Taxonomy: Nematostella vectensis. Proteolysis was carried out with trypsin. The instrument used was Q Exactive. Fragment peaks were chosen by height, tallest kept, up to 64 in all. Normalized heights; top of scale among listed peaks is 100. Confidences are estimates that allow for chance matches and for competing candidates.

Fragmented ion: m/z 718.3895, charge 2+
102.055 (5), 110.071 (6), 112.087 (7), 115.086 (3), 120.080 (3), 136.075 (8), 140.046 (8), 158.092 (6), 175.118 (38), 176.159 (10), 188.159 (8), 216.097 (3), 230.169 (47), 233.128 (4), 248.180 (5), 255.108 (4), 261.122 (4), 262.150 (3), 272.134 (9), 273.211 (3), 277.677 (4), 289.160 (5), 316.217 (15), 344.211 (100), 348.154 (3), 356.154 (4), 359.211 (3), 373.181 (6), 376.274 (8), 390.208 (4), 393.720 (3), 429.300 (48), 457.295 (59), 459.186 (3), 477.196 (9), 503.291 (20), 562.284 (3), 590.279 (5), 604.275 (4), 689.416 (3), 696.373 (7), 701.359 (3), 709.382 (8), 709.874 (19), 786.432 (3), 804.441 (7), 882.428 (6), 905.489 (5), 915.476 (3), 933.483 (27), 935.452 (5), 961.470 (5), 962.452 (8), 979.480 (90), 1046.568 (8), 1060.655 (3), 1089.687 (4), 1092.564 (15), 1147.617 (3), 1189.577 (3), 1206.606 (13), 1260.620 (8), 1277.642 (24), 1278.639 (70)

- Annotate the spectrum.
  175.118: y1+ +R
289.160: y2+ +N
390.208: y3+ +T
503.291: y4+ +I
882.428: y7+ +YSE
979.480: y8+ +P
1092.564: y9+ +I
344.211: b1+ +[TMT6plex]-N
457.295: b2+ +I
804.441: b5+ +PYS
933.483: b6+ +E
1046.568: b7+ +I
1147.617: b8+ +T
158.092: y1-NH3+
272.134: y2-NH3+
373.181: y3-NH3+
701.359: y6-H2O+
961.470: y8-H2O+
962.452: y8-NH3+
786.432: b5-H2O+
915.476: b6-H2O+
316.217: a1+
429.300: a2+
905.489: a6+
709.382: precursor-H2O++
709.874: precursor-NH3++
216.097: internal-TN
233.128: internal-PY-CO
261.122: internal-PY
348.154: internal-PYS
477.196: internal-PYSE
590.279: internal-PYSEI
102.055: immonium E
112.087: immonium R-NH3
136.075: immonium Y
230.169: tag ion

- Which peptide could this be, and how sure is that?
  [TMT6plex]-NIPYSEITNR (confident, 99%)

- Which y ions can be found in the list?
  y1, y2, y3, y4, y7, y8 and y9.

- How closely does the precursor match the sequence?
  Using the theoretical m/z of 718.3908, one obtains an error of -1.8 ppm.

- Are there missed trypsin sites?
  Zero missed sites.